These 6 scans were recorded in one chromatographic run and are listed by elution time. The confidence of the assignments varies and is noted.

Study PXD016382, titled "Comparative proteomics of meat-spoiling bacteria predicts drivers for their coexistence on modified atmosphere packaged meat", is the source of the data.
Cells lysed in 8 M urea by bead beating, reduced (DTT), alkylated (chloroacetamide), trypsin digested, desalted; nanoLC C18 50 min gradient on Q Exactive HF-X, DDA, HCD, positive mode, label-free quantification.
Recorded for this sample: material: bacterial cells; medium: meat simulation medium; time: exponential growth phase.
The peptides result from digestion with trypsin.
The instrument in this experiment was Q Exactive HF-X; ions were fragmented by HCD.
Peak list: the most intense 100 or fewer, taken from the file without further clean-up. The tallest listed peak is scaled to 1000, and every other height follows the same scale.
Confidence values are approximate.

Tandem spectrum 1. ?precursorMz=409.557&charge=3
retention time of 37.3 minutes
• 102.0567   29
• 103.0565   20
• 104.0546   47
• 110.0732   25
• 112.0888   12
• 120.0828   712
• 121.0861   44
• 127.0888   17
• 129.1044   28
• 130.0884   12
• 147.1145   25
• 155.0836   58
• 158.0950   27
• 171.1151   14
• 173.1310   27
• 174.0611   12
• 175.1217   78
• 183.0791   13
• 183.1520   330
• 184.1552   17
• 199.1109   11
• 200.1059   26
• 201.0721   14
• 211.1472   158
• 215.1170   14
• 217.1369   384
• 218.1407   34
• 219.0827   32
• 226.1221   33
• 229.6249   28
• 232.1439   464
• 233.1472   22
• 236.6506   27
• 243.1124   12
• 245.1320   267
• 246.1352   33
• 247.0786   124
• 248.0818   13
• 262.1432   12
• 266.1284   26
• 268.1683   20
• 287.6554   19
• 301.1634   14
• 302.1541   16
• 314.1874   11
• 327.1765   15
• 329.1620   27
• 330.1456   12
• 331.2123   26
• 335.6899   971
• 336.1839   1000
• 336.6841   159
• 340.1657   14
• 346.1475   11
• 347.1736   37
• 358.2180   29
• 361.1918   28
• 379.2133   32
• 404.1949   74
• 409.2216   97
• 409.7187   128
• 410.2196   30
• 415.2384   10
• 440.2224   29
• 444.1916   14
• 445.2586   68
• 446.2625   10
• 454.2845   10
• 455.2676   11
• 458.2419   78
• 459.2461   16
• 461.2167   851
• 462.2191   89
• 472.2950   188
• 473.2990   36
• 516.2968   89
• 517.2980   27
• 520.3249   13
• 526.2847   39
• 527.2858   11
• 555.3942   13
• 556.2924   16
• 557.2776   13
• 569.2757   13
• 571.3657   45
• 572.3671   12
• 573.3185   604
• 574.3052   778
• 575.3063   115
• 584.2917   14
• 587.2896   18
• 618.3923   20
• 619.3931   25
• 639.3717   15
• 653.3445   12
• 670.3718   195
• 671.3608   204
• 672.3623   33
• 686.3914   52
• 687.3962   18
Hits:
* HQIFLEPEGR selected as M+1 - 0.65
Fragment ions: {"102.0567": "E immonium", "110.0732": "H immonium", "112.0888": "R-NH3 immonium", "120.0828": "F immonium", "121.0861": "F immonium M+1", "158.0950": "y1-NH3", "175.1217": "y1", "215.1170": "y2-NH3", "229.6249": "y4²⁺", "232.1439": "y2", "233.1472": "y2 M+1", "266.1284": "b2", "361.1918": "y3", "379.2133": "b3", "409.2216": "prec³⁺", "458.2419": "y4", "459.2461": "y4 M+1", "526.2847": "b4", "527.2858": "b4 M+1", "569.2757": "y5-H2O", "587.2896": "y5", "639.3717": "b5"}

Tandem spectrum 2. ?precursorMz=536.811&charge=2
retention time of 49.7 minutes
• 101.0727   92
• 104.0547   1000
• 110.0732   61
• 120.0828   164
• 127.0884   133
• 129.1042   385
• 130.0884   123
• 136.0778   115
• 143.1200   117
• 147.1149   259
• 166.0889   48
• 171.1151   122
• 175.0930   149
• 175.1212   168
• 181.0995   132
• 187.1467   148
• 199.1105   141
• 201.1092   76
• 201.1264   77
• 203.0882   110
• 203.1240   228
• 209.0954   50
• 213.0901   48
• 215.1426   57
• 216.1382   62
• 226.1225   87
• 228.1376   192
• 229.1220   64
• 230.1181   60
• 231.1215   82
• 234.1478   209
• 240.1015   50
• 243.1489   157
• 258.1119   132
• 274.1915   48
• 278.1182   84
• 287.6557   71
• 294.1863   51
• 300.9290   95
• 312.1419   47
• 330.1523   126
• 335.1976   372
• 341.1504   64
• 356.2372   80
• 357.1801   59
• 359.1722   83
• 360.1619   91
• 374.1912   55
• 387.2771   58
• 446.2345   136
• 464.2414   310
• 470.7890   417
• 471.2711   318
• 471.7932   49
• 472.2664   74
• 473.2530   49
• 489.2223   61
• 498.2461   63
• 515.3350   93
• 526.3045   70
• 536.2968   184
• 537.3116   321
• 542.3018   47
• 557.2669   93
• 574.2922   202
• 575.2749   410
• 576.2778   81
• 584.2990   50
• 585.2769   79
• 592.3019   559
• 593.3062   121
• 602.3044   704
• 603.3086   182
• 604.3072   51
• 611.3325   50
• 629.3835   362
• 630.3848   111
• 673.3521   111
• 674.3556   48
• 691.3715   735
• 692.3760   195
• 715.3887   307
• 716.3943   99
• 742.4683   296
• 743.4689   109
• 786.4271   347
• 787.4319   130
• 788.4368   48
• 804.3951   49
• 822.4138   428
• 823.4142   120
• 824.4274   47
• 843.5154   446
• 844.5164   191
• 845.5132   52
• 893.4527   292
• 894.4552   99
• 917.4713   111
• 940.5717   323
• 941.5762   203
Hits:
* MPTINQLVR selected as M+1 - 0.99
Modified residues: none; Formula: C46H82N14O13S
Fragment ions: {"101.0727": "Q immonium", "104.0547": "M immonium", "175.1212": "y1", "201.1092": "a2", "274.1915": "y2", "312.1419": "b3-H2O", "330.1523": "b3", "387.2771": "y3", "470.7890": "y8²⁺", "515.3350": "y4", "629.3835": "y5", "630.3848": "y5 M+1", "742.4683": "y6", "743.4689": "y6 M+1", "843.5154": "y7", "844.5164": "y7 M+1", "845.5132": "y7 M+2", "940.5717": "y8", "941.5762": "y8 M+1"}

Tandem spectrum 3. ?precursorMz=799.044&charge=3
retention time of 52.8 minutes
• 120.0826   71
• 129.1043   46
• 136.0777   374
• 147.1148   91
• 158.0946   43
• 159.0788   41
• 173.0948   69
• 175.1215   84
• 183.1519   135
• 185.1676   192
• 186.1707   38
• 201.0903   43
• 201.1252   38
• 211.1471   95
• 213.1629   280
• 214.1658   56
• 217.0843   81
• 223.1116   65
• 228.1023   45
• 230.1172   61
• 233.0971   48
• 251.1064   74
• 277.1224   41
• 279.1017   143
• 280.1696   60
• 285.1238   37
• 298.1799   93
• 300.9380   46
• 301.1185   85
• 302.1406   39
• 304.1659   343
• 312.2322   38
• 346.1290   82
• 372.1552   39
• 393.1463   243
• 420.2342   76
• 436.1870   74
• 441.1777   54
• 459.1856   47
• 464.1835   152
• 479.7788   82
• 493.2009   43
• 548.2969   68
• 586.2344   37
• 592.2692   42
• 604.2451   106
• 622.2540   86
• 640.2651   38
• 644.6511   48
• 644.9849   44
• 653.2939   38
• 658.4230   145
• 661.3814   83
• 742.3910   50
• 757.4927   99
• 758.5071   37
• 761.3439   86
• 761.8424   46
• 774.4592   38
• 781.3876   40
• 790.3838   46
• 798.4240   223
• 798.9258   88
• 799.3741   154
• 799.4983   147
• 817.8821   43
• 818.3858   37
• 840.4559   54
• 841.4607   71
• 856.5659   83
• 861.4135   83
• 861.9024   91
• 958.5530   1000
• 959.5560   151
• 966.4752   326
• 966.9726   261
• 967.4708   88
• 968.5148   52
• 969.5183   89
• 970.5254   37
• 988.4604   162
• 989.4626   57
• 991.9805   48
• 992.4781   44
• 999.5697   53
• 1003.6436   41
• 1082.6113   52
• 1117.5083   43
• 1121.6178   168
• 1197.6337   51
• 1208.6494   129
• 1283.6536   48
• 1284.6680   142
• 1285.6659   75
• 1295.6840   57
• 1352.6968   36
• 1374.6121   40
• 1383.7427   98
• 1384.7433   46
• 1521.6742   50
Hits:
* YDNAPLSIFEQEPTHYAN(deam)ER - 0.99
Modified residues: deamidation on N18; Formula: C106H151N27O37
Fragment ions: {"120.0826": "F immonium", "136.0777": "Y immonium", "158.0946": "y1-NH3", "175.1215": "y1", "251.1064": "a2", "279.1017": "b2", "280.1696": "PLS-H2O internal", "298.1799": "PLS internal", "301.1185": "DNA internal", "304.1659": "y2", "393.1463": "b3", "436.1870": "a4", "464.1835": "b4", "653.2939": "y5", "817.8821": "y13²⁺", "818.3858": "y13²⁺ M+1", "966.4752": "y16²⁺", "966.9726": "y16²⁺ M+1", "967.4708": "y16²⁺ M+2", "988.4604": "y8", "989.4626": "y8 M+1", "1117.5083": "y9", "1374.6121": "y11", "1521.6742": "y12"}

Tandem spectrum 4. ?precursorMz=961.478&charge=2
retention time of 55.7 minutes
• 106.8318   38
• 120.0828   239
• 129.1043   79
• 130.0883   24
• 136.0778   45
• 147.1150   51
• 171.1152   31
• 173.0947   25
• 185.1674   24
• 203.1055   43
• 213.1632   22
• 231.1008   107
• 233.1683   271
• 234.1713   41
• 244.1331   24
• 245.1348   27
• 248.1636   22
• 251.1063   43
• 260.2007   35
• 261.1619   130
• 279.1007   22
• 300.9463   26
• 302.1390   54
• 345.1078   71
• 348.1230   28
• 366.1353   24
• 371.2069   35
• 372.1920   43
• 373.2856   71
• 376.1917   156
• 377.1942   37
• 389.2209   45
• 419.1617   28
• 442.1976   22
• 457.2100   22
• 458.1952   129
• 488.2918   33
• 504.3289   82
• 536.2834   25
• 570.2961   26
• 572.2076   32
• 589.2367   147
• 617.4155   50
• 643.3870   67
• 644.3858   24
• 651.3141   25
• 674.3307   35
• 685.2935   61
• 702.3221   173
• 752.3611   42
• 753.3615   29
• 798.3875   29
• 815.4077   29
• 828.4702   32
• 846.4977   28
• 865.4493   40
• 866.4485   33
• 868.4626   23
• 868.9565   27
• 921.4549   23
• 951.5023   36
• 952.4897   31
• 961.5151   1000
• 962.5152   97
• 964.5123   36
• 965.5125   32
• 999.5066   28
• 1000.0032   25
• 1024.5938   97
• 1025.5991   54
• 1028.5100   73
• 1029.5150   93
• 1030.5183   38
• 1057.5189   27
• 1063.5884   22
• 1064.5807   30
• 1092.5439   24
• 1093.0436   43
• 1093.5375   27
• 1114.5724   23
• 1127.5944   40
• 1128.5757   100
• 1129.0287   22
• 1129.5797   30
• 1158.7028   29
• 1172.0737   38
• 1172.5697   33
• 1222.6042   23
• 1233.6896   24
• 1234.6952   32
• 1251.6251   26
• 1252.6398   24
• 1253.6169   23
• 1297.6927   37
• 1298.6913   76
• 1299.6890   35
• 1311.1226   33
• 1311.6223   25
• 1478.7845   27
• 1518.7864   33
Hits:
* TEATGYGLVYLTDEM(ox)LK selected as M+2 - 0.90
Modified residues: oxidation on M15; Formula: C85H134N18O30S
Fragment ions: {"129.1043": "y1-H2O", "130.0883": "y1-NH3", "136.0778": "Y immonium", "147.1150": "y1", "203.1055": "a2", "231.1008": "b2", "260.2007": "y2", "302.1390": "b3", "442.1976": "b5-H2O", "536.2834": "y4", "651.3141": "y5", "752.3611": "y6", "753.3615": "y6 M+1", "865.4493": "y7", "866.4485": "y7 M+1", "964.5123": "y8-CH4SO", "965.5125": "y8-CH4SO M+1", "1028.5100": "y8", "1029.5150": "y8 M+1", "1030.5183": "y8 M+2", "1063.5884": "y9-CH4SO", "1233.6896": "y11-CH4SO", "1234.6952": "y11-CH4SO M+1", "1297.6927": "y11", "1298.6913": "y11 M+1", "1299.6890": "y11 M+2"}

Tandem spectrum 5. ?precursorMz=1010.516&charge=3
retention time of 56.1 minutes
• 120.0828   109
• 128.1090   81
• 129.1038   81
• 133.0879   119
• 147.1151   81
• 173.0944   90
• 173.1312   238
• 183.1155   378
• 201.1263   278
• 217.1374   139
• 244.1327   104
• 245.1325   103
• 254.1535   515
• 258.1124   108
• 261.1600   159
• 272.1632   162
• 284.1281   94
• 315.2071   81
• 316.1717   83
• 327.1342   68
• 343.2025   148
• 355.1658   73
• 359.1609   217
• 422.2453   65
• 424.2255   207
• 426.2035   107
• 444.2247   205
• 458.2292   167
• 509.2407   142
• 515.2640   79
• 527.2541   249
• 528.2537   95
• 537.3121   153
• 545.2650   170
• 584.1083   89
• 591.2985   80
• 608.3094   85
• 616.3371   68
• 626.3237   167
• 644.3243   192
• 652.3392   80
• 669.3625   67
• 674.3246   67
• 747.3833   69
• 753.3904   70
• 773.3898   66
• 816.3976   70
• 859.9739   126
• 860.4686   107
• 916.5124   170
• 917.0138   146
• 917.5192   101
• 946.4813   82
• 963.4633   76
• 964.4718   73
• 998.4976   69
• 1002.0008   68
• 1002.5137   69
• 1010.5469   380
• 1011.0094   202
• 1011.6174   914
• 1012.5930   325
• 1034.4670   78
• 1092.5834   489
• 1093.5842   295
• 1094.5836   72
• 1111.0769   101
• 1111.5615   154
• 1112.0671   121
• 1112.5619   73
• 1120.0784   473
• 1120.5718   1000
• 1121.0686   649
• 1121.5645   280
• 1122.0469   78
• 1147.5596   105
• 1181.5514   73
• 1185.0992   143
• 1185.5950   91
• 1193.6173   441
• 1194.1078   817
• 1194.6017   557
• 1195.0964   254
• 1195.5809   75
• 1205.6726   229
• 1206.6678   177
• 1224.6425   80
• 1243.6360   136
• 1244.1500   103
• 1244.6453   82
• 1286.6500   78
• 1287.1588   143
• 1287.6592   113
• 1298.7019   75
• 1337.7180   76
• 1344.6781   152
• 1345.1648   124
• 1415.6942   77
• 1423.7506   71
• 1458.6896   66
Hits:
* VTAADSVFPFAQAETAW(diox)LPNKTDIYNK - 0.85
Modified residues: dioxidation on W17; Formula: C138H205N33O44
Fragment ions: {"120.0828": "F immonium", "129.1038": "y1-H2O", "147.1151": "y1", "173.1312": "a2", "183.1155": "b2-H2O", "201.1263": "b2", "244.1327": "y2-NH3", "254.1535": "b3-H2O", "258.1124": "AAD internal", "261.1600": "y2", "272.1632": "b3", "315.2071": "a4", "316.1717": "PFA internal", "343.2025": "b4", "359.1609": "TAAD internal", "424.2255": "y3", "458.2292": "b5", "527.2541": "b6-H2O", "528.2537": "b6-H2O M+1", "537.3121": "y4", "545.2650": "b6", "616.3371": "a7", "626.3237": "b7-H2O", "644.3243": "b7", "652.3392": "y5", "669.3625": "PNKTDI internal", "753.3904": "y6", "773.3898": "b8-H2O", "1092.5834": "y9", "1093.5842": "y9 M+1", "1094.5836": "y9 M+2", "1111.0769": "y19-H2O²⁺", "1111.5615": "y19-NH3²⁺", "1112.0671": "y19-NH3²⁺ M+1", "1112.5619": "y19-NH3²⁺ M+2", "1120.0784": "y19²⁺", "1120.5718": "y19²⁺ M+1", "1121.0686": "y19²⁺ M+2", "1121.5645": "y19²⁺ M+3", "1185.0992": "y20-NH3²⁺", "1185.5950": "y20-NH3²⁺ M+1", "1193.6173": "y20²⁺", "1205.6726": "y10", "1206.6678": "y10 M+1", "1286.6500": "y22²⁺", "1287.1588": "y22²⁺ M+1", "1287.6592": "y22²⁺ M+2", "1423.7506": "y11"}

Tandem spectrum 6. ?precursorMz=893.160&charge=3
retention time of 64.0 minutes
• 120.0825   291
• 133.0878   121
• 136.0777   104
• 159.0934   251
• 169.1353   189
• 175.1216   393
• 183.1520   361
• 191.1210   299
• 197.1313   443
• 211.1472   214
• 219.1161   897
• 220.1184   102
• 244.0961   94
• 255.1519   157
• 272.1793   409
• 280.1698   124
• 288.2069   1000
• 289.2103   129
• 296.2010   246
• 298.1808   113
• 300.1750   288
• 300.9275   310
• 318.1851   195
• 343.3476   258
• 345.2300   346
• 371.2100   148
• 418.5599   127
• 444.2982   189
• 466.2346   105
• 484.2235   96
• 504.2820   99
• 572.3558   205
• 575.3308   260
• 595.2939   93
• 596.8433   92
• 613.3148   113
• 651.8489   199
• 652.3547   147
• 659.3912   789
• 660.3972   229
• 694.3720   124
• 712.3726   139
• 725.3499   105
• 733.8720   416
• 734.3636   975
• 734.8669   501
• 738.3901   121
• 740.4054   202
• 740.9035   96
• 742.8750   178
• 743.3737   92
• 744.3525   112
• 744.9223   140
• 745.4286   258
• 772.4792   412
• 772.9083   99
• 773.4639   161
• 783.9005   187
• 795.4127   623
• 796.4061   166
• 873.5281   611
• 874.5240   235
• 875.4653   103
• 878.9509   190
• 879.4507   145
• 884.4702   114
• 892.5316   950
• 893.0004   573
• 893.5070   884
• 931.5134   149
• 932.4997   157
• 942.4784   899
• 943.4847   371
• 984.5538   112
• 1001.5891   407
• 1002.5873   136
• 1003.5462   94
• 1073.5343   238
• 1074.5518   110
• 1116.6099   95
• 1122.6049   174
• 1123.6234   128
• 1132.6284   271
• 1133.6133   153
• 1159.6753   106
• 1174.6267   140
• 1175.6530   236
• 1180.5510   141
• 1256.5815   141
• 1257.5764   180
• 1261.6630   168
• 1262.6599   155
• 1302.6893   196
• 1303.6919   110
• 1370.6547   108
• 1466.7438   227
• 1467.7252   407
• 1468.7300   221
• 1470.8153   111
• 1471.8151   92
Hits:
* WIAPIHIVEDQLEMQTLSQVGLR selected as M+1 - 0.99
Modified residues: none; Formula: C120H194N32O35S
Fragment ions: {"159.0934": "W immonium", "175.1216": "y1", "272.1793": "a2", "288.2069": "y2", "289.2103": "y2 M+1", "300.1750": "b2", "345.2300": "y3", "371.2100": "b3", "444.2982": "y4", "572.3558": "y5", "651.8489": "b11²⁺", "652.3547": "b11²⁺ M+1", "659.3912": "y6", "660.3972": "y6 M+1", "772.4792": "y7", "772.9083": "b13²⁺", "873.5281": "y8", "874.5240": "y8 M+1", "984.5538": "y9-NH3", "1001.5891": "y9", "1002.5873": "y9 M+1", "1132.6284": "y10", "1174.6267": "b10", "1261.6630": "y11", "1262.6599": "y11 M+1", "1302.6893": "b11", "1303.6919": "b11 M+1"}